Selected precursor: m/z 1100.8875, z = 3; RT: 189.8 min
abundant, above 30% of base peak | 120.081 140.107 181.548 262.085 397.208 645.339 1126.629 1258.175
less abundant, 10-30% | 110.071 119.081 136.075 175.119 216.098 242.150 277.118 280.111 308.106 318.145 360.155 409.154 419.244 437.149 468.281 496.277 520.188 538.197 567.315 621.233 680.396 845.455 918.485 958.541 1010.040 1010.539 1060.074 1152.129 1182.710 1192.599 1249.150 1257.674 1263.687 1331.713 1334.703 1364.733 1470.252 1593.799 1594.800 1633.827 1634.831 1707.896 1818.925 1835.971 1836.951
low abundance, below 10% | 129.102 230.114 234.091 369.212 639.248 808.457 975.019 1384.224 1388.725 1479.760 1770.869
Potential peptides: {"TC[Carbamidomethyl]FETFPDK[Carbamidomethyl]VAIQLNDTHPALSIPELMR": "70%"}
Peak identities:
1126.63  y10
1258.18  y22²⁺
262.09  b2
645.34  y5
120.08  imm. F
1364.73  y12
1010.54  y18²⁺ M+1
175.12  y1
1331.71  y23²⁺
538.20  b4
1594.80  y14 M+1
845.46  y7
360.16  FPD internal
1010.04  y18²⁺
409.15  b3
621.23  b5-H2O
110.07  imm. H
1263.69  y11
308.11  C[Carbamidomethyl]F internal
419.24  y3
277.12  FE internal
242.15  IQ internal
437.15  C[Carbamidomethyl]FE internal
280.11  C[Carbamidomethyl]F-CO internal
520.19  b4-H2O
1152.13  y20²⁺
958.54  y8
1593.80  y14
369.21  PALS internal
1479.76  y13
639.25  b5
234.09  a2

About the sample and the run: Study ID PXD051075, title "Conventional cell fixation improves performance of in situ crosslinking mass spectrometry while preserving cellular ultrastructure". Organisms in this study: Escherichia coli and Homo sapiens. The protease here was trypsin. Instrument = Orbitrap Eclipse; fragmentation = HCD.